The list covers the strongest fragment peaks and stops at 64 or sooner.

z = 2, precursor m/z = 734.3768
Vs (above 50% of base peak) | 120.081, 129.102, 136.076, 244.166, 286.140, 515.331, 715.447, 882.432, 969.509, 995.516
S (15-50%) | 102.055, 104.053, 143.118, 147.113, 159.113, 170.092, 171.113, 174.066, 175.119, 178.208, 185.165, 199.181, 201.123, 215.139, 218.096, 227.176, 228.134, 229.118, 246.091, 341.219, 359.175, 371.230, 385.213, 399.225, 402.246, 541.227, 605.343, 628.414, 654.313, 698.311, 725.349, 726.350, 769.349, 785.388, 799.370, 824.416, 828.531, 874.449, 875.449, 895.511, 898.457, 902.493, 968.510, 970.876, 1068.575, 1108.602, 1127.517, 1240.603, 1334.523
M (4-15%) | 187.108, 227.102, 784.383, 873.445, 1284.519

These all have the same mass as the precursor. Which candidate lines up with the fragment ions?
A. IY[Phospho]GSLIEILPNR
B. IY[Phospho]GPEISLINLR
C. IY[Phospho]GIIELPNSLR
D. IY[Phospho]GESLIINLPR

B.

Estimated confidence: secure, 99%
Explained peaks: 175.119 (y(1) +R) | 402.246 (y(3) +NL) | 515.331 (y(4) +I) | 628.414 (y(5) +L) | 715.447 (y(6) +S) | 828.531 (y(7) +I) | 102.055 (E immonium) | 136.076 (Y immonium)